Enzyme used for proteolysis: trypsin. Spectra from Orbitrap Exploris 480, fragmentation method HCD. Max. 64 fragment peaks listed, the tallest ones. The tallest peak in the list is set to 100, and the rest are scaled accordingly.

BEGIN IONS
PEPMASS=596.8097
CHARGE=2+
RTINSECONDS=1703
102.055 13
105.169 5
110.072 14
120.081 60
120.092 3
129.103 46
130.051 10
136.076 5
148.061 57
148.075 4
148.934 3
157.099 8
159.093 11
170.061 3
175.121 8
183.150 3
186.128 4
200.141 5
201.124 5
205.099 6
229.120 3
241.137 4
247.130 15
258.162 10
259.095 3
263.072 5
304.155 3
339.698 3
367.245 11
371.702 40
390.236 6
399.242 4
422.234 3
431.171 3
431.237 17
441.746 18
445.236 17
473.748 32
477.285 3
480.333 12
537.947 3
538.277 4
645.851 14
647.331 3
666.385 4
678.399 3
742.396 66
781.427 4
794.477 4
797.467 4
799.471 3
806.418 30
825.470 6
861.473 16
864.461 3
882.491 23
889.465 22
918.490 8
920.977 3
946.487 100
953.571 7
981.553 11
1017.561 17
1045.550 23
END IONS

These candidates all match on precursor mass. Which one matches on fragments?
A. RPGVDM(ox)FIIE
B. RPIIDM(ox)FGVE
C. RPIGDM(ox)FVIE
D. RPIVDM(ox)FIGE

B. Matched ions (b and y): 2 for A, 12 for B, 3 for C and 3 for D.

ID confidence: almost certain, 99%
Peak assignments:
mz,ion
148.06,y1
247.13,y2
304.16,y3
367.25,b3
480.33,b4
742.40,b6
371.70,b6++
889.47,b7
445.24,b7++
946.49,b8
473.75,b8++
1045.55,b9
130.05,y1-H2O
229.12,y2-H2O
678.40,b6-CH4SO
825.47,b7-CH4SO
882.49,b8-CH4SO
981.55,b9-CH4SO
861.47,a7
918.49,a8
1017.56,a9
129.10,int(GV-CO)
157.10,int(GV)
205.10,int(FG)
263.07,int(DM(ox))
102.06,Imm-E
120.08,Imm-F